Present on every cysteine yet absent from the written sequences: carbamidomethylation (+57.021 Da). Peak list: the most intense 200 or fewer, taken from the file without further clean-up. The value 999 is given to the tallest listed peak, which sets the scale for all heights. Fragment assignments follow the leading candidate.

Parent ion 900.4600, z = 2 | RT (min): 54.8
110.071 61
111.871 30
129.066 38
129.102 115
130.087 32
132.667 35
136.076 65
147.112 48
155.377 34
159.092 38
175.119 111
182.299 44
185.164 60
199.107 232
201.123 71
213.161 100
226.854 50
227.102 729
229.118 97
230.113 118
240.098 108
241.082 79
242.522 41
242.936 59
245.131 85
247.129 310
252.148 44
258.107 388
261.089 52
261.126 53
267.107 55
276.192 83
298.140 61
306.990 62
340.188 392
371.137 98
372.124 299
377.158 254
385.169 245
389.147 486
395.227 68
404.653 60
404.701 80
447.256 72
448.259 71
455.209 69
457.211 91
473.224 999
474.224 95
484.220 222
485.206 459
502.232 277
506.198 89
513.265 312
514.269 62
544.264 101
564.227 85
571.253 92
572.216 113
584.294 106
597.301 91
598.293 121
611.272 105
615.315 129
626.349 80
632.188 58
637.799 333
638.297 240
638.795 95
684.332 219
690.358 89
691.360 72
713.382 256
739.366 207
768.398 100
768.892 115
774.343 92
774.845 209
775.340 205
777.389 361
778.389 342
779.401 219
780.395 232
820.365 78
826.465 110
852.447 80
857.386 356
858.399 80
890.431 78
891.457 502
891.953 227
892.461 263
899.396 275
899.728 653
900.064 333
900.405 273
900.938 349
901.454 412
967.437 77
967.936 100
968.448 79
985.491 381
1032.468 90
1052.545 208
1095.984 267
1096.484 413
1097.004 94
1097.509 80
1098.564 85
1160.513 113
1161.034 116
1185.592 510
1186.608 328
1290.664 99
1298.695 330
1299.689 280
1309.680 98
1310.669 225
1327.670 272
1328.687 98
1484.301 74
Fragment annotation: y2 +LD 247.129, y4 +PE 473.224, y5 +A 544.264, y8 +PSE 857.386, y9 +K 985.491, y10 +L 1098.564, y11 +S 1185.592, y12 +L 1298.695, b2 +QE 258.107, b3 +M 389.147, b4 +L 502.232, b5 +L 615.315, b12 1327.670, b14^2+ +PE 777.389, y2-18 229.118, y4-18 455.209, y11-18^2+ 584.294, b2-18 240.098, b2-17 241.082, b3-18 371.137, b3-17 372.124, b4-18 484.220, b4-17 485.206, b5-18 597.301, b5-17 598.293, b6-18 684.332, b12-18 1309.680, b12-17 1310.669, b14-18^2+ 768.398, b14-17^2+ 768.892, a2 230.113, a12 1299.689, precursor-18^2+ 891.457, int(PE-28) 199.107, int(LS) 201.123, int(PE) 227.102, int(ML) 245.131, int(EM) 261.089, int(EAP) 298.140, int(PEL) 340.188, int(PSEA) 385.169, y4 iso1 474.224, precursor-18^2+ iso1 891.953, precursor-18^2+ iso2 892.461
Peptide call: QEMLLSLKPSEAPELD
Confidence: 99%
Chemical formula: C78H130N18O28S; Mass error: +1.8 ppm; Share of listed intensity explained: 51%; Measured neutral mass: 1798.905 Da; Residues whose order the peaks leave open: Q1-E2, P9-E11, P13-E14, L15-D16

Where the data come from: The sample analysed here came from Homo sapiens. The method of fragmentation was HCD.